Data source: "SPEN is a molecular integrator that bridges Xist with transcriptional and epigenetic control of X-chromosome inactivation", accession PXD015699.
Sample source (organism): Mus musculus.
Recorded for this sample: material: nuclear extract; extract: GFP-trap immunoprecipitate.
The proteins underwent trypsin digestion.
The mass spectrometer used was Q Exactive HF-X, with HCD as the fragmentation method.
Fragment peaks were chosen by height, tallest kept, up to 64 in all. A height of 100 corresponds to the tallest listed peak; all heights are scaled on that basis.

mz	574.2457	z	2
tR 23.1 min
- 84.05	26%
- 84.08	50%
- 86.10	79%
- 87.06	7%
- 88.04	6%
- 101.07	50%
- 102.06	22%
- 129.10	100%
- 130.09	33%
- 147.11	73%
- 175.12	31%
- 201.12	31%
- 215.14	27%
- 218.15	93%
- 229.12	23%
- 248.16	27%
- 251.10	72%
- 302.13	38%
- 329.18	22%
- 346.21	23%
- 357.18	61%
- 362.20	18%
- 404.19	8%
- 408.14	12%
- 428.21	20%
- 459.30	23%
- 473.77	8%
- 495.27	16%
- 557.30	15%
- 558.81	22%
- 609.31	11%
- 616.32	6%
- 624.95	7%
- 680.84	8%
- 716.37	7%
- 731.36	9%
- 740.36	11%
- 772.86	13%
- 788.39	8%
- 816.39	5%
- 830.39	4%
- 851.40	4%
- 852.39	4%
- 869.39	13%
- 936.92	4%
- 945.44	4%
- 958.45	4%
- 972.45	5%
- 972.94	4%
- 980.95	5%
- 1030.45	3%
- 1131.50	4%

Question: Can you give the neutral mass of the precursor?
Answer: Multiplying (m/z − 1.00728) by 2 gives a neutral mass of 1146.477 Da.

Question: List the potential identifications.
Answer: DYEMNPNHK
Conf.: secure, 99%

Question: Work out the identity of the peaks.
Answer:
m/z 84.05: Imm-E-18
m/z 84.08: Imm-K-17
m/z 87.06: Imm-N
m/z 88.04: a1
m/z 102.06: Imm-E
m/z 129.10: y1-18
m/z 130.09: y1-17
m/z 147.11: y1
m/z 251.10: a2
m/z 408.14: b3
m/z 495.27: y4
m/z 609.31: y5
m/z 740.36: y6
m/z 851.40: y7-18
m/z 869.39: y7